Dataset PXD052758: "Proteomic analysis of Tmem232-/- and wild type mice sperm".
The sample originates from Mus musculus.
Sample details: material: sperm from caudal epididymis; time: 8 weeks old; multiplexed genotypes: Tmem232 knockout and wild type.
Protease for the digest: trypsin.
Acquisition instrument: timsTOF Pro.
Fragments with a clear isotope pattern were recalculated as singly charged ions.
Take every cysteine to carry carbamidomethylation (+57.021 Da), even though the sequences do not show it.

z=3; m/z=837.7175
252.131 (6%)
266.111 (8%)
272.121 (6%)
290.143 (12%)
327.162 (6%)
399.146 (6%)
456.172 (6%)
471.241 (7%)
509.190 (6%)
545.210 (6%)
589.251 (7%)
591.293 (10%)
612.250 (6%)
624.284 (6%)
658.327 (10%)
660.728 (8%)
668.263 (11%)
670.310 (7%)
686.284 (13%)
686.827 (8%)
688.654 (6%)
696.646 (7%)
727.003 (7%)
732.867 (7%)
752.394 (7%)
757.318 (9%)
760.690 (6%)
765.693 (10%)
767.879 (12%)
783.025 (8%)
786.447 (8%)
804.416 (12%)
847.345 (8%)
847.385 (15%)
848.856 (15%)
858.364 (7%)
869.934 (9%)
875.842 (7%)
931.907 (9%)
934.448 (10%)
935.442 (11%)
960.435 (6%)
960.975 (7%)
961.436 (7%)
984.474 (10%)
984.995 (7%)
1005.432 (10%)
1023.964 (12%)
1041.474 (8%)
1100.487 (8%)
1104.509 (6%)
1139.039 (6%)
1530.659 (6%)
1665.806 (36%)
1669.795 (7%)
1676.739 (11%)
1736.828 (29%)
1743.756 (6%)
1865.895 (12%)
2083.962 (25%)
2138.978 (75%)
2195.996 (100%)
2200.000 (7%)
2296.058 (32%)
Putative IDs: {"ESVGGDTEAMASALRNCFSHLMK": "90%"}
Modified residues: only the fixed ones
Chemical formula: C103H167N31O36S3
Calculated mass: 2510.1352 Da
Bonds covered: 9 of 22
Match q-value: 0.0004
Protein: Mannose-6-phosphate isomerase (Mpi, Q924M7)
Order not fixed by the main ion series: E1-S2, A11-K23
Labelled peaks: y13++ (767.879); y14 +M (1665.806); y15 +A (1736.828); y16 +E (1865.895); y18++ +DT (1041.474); y19 +G (2138.978); y20 +G (2195.996); y21+++ +V (765.693); b6 (545.210); y21-H2O++ (1139.039)